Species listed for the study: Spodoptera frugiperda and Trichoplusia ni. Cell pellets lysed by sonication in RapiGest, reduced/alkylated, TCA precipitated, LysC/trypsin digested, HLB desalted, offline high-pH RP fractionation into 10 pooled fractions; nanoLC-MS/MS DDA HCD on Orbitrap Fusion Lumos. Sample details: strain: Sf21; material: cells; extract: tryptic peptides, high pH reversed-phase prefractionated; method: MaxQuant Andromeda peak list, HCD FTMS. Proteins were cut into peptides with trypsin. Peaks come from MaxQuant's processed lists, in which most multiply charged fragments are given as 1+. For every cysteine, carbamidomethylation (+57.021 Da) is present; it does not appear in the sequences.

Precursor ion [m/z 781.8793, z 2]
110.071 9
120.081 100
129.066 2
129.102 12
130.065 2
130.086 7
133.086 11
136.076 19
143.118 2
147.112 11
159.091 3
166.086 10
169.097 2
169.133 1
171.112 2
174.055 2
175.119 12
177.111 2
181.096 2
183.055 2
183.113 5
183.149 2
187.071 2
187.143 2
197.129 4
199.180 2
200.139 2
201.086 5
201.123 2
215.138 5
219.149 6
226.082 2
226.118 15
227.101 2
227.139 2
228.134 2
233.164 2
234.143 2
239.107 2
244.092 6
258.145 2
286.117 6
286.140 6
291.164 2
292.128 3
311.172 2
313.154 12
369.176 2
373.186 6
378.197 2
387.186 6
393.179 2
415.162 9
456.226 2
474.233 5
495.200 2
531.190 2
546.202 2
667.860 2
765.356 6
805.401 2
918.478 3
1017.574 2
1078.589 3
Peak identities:
y1 147.112
y3 291.164
y4 378.197
y8 805.401
y9 918.478
y10 1017.574
b2 286.117
b3 415.162
b4 546.202
y1-H2O 129.102
y1-NH3 130.086
immonium W 159.091
Proposed sequence: [Formyl]-WAEMVIENIASSGK
Confidence in the match: 40%